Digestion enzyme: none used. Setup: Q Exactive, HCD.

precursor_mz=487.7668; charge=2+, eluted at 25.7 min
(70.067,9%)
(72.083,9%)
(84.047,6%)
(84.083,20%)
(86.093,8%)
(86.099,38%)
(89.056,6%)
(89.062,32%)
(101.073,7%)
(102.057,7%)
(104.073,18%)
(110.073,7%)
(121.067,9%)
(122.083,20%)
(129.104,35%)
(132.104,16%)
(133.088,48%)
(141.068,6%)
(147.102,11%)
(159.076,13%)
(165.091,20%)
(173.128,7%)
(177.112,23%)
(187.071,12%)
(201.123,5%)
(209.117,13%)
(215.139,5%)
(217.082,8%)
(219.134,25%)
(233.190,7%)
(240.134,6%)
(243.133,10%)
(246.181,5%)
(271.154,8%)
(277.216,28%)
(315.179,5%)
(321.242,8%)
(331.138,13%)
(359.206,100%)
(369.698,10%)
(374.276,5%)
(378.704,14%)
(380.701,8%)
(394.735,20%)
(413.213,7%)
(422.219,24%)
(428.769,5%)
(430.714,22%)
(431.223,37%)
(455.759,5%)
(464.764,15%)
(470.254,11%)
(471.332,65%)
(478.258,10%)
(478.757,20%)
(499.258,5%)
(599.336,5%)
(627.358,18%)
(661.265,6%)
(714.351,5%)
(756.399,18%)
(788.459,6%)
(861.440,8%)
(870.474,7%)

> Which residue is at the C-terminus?
Leucine or isoleucine (L/I)

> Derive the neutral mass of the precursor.
973.519 Da, i.e. (m/z − 1.00728) × 2.

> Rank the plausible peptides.
1) GEGRVKESI - very strong, 99%

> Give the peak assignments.
132.104: y1; 159.076: a2; 187.071: b2; 201.123: y2-H2O; 219.134: y2; 369.698: b7-H2O^2; 378.704: b7^2; 394.735: y7^2; 413.213: b8-H2O^2; 422.219: b8^2; 478.757: precursor-H2O^2; 499.258: b5; 627.358: b6; 756.399: b7; 788.459: y7

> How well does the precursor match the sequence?
Error -0.2 ppm vs. calculated m/z 487.7669.

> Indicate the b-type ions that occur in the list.
b2, b5, b6, b7 and b8.

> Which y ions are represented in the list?
y1, y2 and y7.